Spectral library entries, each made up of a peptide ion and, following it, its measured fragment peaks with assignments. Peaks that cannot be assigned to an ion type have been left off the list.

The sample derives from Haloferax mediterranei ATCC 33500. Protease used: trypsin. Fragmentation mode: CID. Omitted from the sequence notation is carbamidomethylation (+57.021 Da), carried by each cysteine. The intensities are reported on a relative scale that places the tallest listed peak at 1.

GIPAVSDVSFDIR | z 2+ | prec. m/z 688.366
- m=603.312;h=1.00 [y11++]
- m=70.065;h=0.32 [immonium P]
- m=169.098;h=0.22 [internal-PA]
- m=288.200;h=0.21 [y2]
- m=938.455;h=0.16 [y8]
- m=72.080;h=0.16 [immonium V]
- m=143.118;h=0.13 [a2]
- m=175.119;h=0.12 [y1]
- m=268.168;h=0.11 [b3]
- m=86.095;h=0.11 [immonium L/I]
- m=171.110;h=0.10 [b2]
- m=141.102;h=0.08 [internal-PA-CO]
- m=1037.523;h=0.07 [y9]
- m=187.108;h=0.05 [internal-VS]
- m=826.439;h=0.04 [b9]
- m=339.202;h=0.04 [b4]
- m=438.274;h=0.03 [b5]
- m=158.090;h=0.03 [y1-NH3]
- m=637.326;h=0.03 [y5]
- m=1205.614;h=0.03 [y11]
Confidence: 99%

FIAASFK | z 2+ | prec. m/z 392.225
- m=233.165;h=1.00 [a2]
- m=523.287;h=0.96 [y5]
- m=86.097;h=0.41 [immonium L/I]
- m=120.081;h=0.39 [immonium F]
- m=261.157;h=0.24 [b2]
- m=381.211;h=0.14 [y3]
- m=636.370;h=0.11 [y6]
- m=452.251;h=0.09 [y4]
- m=332.192;h=0.09 [b3]
- m=147.110;h=0.07 [y1]
- m=129.103;h=0.04 [y1-H2O]
- m=84.080;h=0.03 [immonium K-NH3]
- m=60.044;h=0.02 [immonium S]
- m=235.105;h=0.02 [internal-SF]
Confidence: 98%

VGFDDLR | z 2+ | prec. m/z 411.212
- m=72.080;h=1.00 [immonium V]
- m=722.346;h=0.79 [y6]
- m=157.096;h=0.50 [b2]
- m=288.201;h=0.31 [y2]
- m=86.095;h=0.18 [immonium L/I]
- m=333.167;h=0.18 [y5++]
- m=665.324;h=0.15 [y5]
- m=518.256;h=0.08 [y4]
- m=120.081;h=0.07 [immonium F]
- m=271.175;h=0.05 [y2-NH3]
Confidence: 85%

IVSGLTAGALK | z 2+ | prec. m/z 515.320
- m=185.164;h=1.00 [a2]
- m=817.475;h=0.64 [y9]
- m=86.095;h=0.52 [immonium L/I]
- m=213.159;h=0.46 [b2]
- m=72.080;h=0.30 [immonium V]
- m=84.080;h=0.12 [immonium K-NH3]
- m=916.547;h=0.06 [y10]
- m=187.108;h=0.06 [internal-VS]
- m=400.238;h=0.06 [y9-H2O++]
- m=560.329;h=0.06 [y6]
- m=147.113;h=0.05 [y1]
- m=458.784;h=0.05 [y10++]
- m=185.129;h=0.04 [internal-AL]
- m=300.187;h=0.04 [b3]
- m=129.103;h=0.03 [y1-H2O]
Confidence: 95%

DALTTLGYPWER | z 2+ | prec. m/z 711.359
- m=86.095;h=1.00 [immonium L/I]
- m=807.379;h=0.85 [y6]
- m=587.296;h=0.57 [y4]
- m=484.242;h=0.57 [b5-H2O]
- m=750.361;h=0.43 [y5]
- m=187.070;h=0.42 [b2]
- m=300.154;h=0.36 [b3]
- m=401.201;h=0.26 [b4]
- m=1021.512;h=0.26 [y8]
- m=920.463;h=0.24 [y7]
- m=702.356;h=0.23 [prec-H2O++]
- m=175.117;h=0.16 [y1]
- m=1122.543;h=0.14 [y9]
- m=654.343;h=0.14 [b7-H2O]
- m=597.321;h=0.09 [b6-H2O]
- m=70.064;h=0.09 [immonium P]
- m=561.793;h=0.08 [y9++]
- m=215.138;h=0.08 [internal-LT]
- m=185.129;h=0.08 [internal-AL]
- m=552.779;h=0.07 [y9-H2O++]
Confidence: 99%